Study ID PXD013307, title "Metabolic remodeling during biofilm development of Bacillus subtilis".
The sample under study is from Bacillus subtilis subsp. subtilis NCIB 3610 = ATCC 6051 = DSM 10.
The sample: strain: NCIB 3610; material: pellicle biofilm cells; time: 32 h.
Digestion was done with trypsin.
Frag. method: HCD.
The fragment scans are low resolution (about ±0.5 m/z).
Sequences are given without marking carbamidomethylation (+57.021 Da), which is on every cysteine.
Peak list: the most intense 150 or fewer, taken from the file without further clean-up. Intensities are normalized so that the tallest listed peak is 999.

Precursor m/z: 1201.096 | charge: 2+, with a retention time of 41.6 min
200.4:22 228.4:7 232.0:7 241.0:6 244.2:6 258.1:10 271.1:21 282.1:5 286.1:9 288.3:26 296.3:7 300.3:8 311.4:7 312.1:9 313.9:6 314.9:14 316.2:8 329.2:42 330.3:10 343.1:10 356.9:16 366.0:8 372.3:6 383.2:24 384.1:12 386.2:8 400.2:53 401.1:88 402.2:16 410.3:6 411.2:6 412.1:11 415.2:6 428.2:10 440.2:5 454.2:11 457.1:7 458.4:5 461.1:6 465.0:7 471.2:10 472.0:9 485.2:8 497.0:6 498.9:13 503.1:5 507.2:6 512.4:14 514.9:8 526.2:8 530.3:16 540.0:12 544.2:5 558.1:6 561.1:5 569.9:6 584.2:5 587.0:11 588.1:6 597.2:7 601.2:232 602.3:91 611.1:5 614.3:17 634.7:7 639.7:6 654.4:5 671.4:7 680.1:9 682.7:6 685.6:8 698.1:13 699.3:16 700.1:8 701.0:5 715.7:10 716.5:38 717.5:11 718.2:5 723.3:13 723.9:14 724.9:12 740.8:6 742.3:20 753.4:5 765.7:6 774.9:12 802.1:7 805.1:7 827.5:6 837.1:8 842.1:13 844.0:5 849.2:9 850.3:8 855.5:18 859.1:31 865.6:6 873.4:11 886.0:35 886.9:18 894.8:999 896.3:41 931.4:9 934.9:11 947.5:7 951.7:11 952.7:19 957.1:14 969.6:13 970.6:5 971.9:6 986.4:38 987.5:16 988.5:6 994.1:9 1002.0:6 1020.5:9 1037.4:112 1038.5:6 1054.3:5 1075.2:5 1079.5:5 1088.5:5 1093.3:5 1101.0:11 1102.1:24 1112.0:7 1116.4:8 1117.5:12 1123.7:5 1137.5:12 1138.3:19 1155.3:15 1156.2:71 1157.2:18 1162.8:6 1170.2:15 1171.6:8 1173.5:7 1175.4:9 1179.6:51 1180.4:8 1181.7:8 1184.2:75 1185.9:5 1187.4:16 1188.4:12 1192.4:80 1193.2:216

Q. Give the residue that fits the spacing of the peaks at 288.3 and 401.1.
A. The interval measures 112.8 and matches leucine or isoleucine (L/I), residue mass 113.1.

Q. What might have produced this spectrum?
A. AQEAVDAGITCLGENRDAELLR
Chance of being right: 99%
Other candidates: nothing close

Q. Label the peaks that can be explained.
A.
271.1 → y2-NH3
288.3 → y2
329.2 → b3
400.2 → b4
401.1 → y3
402.2 → y3 13C
601.2 → y5
602.3 → y5 13C
716.5 → y6
717.5 → y6 13C
742.3 → b8
859.1 → y15++
894.8 → y16++
986.4 → y8
987.5 → y8 13C
1037.4 → y19++
1192.4 → prec-H2O++

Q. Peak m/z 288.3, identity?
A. Identity of m/z 288.3: y2 - the last 2 residues (LR), charge 1+.

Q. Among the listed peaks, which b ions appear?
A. b3, b4 and b8.